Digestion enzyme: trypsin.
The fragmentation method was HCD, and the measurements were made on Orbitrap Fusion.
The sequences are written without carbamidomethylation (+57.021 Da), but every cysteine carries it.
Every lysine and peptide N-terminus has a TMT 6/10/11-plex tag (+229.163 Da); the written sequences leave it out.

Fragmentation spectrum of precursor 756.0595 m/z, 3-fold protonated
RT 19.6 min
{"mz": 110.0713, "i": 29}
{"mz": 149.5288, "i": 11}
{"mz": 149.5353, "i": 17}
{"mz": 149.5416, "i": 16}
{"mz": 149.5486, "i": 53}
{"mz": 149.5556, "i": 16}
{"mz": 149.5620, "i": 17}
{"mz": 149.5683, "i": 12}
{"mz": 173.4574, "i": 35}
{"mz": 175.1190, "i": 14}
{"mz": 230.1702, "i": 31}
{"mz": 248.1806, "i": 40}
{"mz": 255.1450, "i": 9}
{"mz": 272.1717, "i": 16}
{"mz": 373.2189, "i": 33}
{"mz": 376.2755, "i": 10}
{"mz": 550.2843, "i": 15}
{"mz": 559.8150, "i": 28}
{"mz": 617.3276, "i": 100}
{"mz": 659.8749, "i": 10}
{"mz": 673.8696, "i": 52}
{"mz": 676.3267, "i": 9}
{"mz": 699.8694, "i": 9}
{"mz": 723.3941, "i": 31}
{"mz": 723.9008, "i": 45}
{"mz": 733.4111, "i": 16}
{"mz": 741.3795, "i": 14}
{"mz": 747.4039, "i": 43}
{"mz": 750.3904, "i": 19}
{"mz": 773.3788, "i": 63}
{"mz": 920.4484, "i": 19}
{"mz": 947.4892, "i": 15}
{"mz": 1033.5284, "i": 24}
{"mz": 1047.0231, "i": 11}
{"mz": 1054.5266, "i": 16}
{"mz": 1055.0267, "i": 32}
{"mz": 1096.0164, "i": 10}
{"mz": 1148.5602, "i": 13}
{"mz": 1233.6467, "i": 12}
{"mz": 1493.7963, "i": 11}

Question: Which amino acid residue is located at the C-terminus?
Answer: Residue: arginine (R).

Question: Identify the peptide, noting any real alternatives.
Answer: KNSSQDDLFPTSDTPR [99%]

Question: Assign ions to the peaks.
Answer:
y1	175.12
y2	272.17
y3	373.22
y6	676.33
y7	773.38
y8	920.45
y9	1033.53
y10	1148.56
b6²⁺	559.82
b7	1233.65
b7²⁺	617.33
b8²⁺	673.87
b9	1493.80
b9²⁺	747.40
b13²⁺	947.49
y2-NH3	255.15
parent-NH3³⁺	750.39
cleaved tag	230.17

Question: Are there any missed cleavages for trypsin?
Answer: Missed after K1; count 1.

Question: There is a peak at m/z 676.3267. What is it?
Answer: m/z 676.3267 represents y6, namely the last 6 residues (TSDTPR), charge 1+.

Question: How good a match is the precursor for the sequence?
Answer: The m/z should be 756.0620 in theory, so the error is -3.4 ppm.

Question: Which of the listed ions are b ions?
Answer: b6, b7, b8, b9 and b13.